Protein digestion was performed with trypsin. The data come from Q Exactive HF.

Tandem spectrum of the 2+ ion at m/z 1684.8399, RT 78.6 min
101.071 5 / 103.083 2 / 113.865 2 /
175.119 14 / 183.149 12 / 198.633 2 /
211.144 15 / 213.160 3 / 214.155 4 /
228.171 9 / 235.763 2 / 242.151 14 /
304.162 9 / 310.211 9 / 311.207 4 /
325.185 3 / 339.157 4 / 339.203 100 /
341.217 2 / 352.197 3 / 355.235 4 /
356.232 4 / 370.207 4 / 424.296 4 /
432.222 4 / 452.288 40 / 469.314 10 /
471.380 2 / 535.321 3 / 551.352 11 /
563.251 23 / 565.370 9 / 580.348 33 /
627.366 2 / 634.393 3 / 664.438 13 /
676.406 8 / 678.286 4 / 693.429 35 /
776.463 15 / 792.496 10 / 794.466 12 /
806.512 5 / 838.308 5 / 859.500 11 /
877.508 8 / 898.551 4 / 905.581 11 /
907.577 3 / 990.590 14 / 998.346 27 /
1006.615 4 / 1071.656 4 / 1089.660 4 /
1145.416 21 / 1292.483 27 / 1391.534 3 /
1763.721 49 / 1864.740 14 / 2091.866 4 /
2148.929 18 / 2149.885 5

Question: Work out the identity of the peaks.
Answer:
* 175.119 = y1
* 304.162 = y2
* 432.222 = y3
* 563.251 = y4
* 678.286 = y5
* 838.308 = y6
* 998.346 = y7
* 1145.416 = y8
* 1292.483 = y9
* 1391.534 = y10
* 1763.721 = y14
* 1864.740 = y15
* 2091.866 = y17
* 2148.929 = y18
* 213.160 = b2
* 310.211 = b3
* 551.352 = b5
* 664.438 = b6
* 792.496 = b7
* 905.581 = b8
* 1006.615 = b9
* 1089.660 = b10-H2O
* 183.149 = internal-PL-CO
* 211.144 = internal-PL
* 214.155 = internal-LQ-CO
* 242.151 = internal-LQ
* 339.203 = internal-PLQ
* 355.235 = internal-LQI
* 370.207 = internal-QIQ
* 452.288 = internal-PLQI
* 580.348 = internal-PLQIQ
* 693.429 = internal-PLQIQL
* 101.071 = Q immonium

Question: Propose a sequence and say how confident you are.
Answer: LVPLQIQLTTLGNLTPSSTVFFC(cam)C(cam)DMQER, probability 99%

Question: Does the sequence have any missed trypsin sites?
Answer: Count: 0.